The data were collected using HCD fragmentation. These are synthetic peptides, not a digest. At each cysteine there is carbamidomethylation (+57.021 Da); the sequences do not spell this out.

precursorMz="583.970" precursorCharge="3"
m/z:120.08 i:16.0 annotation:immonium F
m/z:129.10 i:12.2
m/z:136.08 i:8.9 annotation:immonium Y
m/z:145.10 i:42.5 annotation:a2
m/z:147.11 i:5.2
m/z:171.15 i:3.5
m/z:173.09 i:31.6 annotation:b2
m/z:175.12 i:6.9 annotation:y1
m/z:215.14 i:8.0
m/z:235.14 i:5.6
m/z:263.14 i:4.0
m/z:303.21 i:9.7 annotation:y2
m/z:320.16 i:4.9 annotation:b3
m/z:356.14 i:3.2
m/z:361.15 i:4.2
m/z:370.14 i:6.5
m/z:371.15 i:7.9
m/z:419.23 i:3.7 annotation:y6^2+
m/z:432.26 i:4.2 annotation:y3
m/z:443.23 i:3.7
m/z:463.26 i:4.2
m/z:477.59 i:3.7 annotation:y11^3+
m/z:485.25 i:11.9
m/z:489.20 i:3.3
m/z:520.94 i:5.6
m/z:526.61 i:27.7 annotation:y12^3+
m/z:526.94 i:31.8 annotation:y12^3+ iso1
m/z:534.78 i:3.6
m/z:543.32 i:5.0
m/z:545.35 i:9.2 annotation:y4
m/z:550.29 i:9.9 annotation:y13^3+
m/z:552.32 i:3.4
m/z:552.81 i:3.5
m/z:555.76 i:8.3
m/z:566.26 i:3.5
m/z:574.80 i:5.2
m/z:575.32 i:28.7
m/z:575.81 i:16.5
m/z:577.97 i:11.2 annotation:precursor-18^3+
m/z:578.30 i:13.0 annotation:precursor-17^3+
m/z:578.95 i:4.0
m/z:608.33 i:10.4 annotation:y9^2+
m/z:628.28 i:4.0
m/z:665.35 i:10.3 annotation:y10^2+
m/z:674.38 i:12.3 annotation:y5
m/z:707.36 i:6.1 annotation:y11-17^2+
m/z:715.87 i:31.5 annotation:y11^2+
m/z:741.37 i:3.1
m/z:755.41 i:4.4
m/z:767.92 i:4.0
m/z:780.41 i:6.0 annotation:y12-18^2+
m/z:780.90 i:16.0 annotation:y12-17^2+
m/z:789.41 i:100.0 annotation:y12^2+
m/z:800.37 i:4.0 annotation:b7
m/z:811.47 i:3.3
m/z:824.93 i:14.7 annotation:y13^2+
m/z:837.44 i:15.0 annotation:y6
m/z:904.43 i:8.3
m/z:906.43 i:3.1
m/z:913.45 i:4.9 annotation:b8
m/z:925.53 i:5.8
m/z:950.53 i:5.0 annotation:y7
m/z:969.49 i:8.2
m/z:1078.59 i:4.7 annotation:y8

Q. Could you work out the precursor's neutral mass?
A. 1748.888 Da, the result of (m/z minus 1.00728) times 3.

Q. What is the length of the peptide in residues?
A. Residue count: 14.

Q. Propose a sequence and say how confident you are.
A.
1. TAFTNHQIYELEKR (confidence 99%)